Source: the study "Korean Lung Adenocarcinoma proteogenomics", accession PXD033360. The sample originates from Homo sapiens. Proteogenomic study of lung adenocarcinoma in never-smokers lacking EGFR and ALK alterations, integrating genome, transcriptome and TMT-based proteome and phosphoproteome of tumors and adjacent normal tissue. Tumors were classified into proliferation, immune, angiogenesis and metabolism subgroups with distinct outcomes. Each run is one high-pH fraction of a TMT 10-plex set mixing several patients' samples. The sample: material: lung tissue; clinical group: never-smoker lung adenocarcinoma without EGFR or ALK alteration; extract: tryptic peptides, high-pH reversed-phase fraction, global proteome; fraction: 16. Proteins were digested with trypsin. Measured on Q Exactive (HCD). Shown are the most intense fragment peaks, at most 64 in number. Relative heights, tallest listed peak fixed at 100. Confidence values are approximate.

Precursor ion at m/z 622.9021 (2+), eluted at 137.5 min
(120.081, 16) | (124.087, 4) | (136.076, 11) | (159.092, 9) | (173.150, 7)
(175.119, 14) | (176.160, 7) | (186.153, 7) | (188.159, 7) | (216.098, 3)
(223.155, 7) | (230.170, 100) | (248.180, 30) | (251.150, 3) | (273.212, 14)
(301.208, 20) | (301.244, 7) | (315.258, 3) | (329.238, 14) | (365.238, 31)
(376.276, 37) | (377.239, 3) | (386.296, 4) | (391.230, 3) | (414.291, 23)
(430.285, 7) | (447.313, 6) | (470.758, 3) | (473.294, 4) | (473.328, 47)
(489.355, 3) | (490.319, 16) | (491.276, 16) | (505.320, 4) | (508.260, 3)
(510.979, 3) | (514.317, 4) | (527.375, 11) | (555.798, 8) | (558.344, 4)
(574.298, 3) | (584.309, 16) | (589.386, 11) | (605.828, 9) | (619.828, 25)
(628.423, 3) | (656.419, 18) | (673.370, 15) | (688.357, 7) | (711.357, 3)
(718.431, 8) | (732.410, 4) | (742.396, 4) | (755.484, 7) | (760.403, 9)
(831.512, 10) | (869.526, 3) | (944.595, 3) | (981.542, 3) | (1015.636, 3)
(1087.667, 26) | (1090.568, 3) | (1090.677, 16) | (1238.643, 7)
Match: (+229.16)-ALLEVNK(+229.16)
How sure: 0.99
Elemental formula: C51[13C]8H103N11[15N]2O15
Precursor mass error: -0.7 ppm
Matched intensity: 40%
Bond coverage: 6 of 6
Protein's organism: Homo sapiens
Stretches of unproven order: none
Explained peaks:
| m/z | ion |
|---|---|
| 376.276 | y1 |
| 490.319 | y2 |
| 589.386 | y3 |
| 718.431 | y4 |
| 831.512 | y5 |
| 944.595 | y6 |
| 301.208 | b1 |
| 414.291 | b2 |
| 527.375 | b3 |
| 656.419 | b4 |
| 755.484 | b5 |
| 869.526 | b6 |
| 473.294 | y2-NH3 |
| 273.212 | a1 |
| 386.296 | a2 |
| 628.423 | a4 |
| 230.170 | whole tag |